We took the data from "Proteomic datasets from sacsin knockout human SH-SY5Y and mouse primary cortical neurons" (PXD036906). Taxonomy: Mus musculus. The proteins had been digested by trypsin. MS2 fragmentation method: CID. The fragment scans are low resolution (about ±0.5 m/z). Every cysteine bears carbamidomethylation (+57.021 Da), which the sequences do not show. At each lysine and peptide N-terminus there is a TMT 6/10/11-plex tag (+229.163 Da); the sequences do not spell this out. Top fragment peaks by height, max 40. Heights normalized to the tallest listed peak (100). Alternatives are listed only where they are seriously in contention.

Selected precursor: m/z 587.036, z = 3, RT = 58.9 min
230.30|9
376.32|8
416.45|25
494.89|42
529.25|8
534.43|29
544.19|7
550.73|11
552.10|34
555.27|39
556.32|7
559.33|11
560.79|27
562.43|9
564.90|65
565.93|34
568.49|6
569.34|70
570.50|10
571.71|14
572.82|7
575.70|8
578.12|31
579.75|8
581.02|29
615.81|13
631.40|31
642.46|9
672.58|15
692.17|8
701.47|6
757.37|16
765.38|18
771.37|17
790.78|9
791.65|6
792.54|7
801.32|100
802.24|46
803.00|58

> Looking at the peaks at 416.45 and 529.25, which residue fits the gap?
Gap of 112.80 observed, consistent with residue mass 113.08 for leucine or isoleucine (L/I).

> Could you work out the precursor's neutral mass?
It is 1758.086 Da, since (m/z − 1.00728) × 3 gives that value.

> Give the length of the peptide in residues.
It contains 10 residues.

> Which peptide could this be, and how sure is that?
GEIIEKPSAK (0.99)

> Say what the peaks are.
mz,ion
376.32,y1
416.45,b2
494.89,y5^2
529.25,b3
534.43,y3
559.33,y6^2
564.90,b6^2
615.81,y7^2
631.40,y4
642.46,b4
672.58,y8^2
771.37,b5

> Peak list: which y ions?
y1, y3, y4, y5, y6, y7 and y8.